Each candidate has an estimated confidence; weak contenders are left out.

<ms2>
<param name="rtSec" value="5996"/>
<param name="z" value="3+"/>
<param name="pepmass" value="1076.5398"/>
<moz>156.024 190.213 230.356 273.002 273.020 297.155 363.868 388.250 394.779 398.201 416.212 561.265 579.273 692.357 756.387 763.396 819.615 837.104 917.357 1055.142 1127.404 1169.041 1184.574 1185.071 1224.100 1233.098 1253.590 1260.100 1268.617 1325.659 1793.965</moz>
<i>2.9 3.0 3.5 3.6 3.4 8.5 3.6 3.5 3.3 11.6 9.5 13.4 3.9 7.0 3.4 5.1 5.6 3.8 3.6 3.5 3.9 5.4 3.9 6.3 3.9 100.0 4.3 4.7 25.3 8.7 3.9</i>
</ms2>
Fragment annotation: 1184.574 y(21)^2+; 1233.098 y(22)^2+ +P; 1268.617 y(23)^2+ +A; 416.212 b(4); 579.273 b(5) +Y; 692.357 b(6) +I; 763.396 b(7) +A; 1224.100 y(22)-H2O^2+; 1260.100 y(23)-NH3^2+; 297.155 b(3)-H2O; 398.201 b(4)-H2O; 561.265 b(5)-H2O; 1185.071 y(21)^2+ isotope
Best candidate: (+57.02)-GTVTYIAPPGNYDTSDVVLELEFEGVKEK [35%]
Precursor neutral mass: 3226.598 Da

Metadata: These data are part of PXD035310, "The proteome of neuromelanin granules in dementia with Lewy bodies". Organism(s): Homo sapiens. Digestion of the proteins employed trypsin. How were the spectra acquired? On Orbitrap Fusion Lumos, using HCD.